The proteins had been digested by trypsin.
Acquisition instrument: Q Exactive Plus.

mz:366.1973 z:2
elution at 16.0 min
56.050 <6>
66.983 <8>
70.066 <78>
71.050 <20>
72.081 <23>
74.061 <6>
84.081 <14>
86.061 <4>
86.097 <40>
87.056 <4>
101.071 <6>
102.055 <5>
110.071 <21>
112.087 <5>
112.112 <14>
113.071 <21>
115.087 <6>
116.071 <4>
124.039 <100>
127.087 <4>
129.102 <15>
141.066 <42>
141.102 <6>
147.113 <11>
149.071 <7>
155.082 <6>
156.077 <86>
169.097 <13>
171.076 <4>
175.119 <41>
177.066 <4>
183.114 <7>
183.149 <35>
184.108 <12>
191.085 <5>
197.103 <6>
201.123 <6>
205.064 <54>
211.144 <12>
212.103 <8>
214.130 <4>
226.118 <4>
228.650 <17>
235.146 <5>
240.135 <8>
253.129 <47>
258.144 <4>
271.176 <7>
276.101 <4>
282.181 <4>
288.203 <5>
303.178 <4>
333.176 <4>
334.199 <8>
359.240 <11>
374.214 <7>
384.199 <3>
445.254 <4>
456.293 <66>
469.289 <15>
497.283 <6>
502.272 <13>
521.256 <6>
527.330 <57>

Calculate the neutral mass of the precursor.
By the relation M = (m/z − 1.00728) × 2, M is 730.380 Da.

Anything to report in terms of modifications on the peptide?
Yes, oxidation on M2.

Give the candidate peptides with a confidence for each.
GM[Oxidation]APALR
Conf.: 0.99

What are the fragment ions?
imm. P (70.066) | y4+ (456.293) | y5+ (527.330) | b2+ (205.064) | b2-CH4SO+ (141.066) | y1+ (175.119) | imm. L/I (86.097) | y4++ (228.650) | y3+ (359.240) | precursor-CH4SO++ (334.199) | b3-CH4SO+ (212.103) | internal-APA (240.135) | y2-NH3+ (271.176) | imm. R-NH3 (112.087) | y2+ (288.203) | a2+ (177.066) | b3+ (276.101) | internal-PAL (282.181)

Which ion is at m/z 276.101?
That peak, m/z 276.101, is b3+: the first 3 residues (GMA), charge 1+.